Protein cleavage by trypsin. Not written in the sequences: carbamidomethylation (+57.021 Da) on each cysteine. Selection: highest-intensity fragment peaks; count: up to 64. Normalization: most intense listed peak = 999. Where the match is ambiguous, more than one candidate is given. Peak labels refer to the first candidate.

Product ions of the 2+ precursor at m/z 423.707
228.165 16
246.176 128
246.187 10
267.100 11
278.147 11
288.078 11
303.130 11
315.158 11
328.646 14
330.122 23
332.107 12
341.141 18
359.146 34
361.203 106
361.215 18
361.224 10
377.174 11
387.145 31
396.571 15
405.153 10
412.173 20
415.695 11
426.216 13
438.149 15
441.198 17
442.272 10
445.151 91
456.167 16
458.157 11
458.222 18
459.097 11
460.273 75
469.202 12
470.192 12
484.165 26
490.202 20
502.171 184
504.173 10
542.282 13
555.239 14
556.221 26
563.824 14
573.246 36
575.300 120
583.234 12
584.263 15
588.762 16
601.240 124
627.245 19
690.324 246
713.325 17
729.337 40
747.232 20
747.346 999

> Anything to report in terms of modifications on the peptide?
Modifications to report: none.

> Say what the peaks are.
y2 +VK 246.18 | y3 +D 361.20 | y4 +V 460.27 | y5 +D 575.30 | y6 +D 690.32 | y7 +G 747.35 | b4 387.15 | b6 +VD 601.24 | y7-H2O 729.34 | b6-H2O 583.23 | a6 573.25 | internal GDD 288.08 | internal DDVD 445.15

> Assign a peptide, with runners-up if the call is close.
VGDDVDVK
Match probability: 0.99
Other possibilities: none